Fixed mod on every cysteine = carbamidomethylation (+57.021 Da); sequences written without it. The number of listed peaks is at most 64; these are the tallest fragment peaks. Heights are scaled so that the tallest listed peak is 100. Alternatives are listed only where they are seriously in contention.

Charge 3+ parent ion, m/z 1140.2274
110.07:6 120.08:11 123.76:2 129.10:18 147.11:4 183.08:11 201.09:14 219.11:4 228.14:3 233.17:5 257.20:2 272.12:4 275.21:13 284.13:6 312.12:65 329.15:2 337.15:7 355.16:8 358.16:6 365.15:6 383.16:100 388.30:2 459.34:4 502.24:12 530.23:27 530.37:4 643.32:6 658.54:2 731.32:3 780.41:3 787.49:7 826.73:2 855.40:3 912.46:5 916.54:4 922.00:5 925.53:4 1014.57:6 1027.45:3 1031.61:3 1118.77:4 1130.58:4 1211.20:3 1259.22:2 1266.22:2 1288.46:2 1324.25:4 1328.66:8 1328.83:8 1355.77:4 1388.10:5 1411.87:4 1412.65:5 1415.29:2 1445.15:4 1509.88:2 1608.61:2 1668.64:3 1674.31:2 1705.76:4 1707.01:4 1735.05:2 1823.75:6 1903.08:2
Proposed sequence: Q(+0.98)AEAFLNNQEYVLAHTEMPTTLEGAEAAIKK (low)
Observed mass: 3417.660 Da
Ion assignments:
ion	m/z
immonium H	110.07
immonium F	120.08
y1-H2O	129.10
y1	147.11
b2-H2O	183.08
b2	201.09
int AF	219.11
int LN	228.14
y2-H2O	257.20
int AEA	272.12
y2	275.21
b3-H2O	312.12
int GAEA	329.15
b4-H2O	383.16
y3	388.30
y4	459.34
b5-H2O	530.23
y5	530.37
b26 2+	1445.15

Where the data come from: The sample material stems from Homo sapiens. The sample: clinical group: histologically normal; time: adult; material: frontal cortex; extract: basic reversed-phase peptide fractionation; method: basic reversed-phase fractionation, LTQ Orbitrap Elite; fraction: 16. Digested with trypsin. Fragmentation by HCD.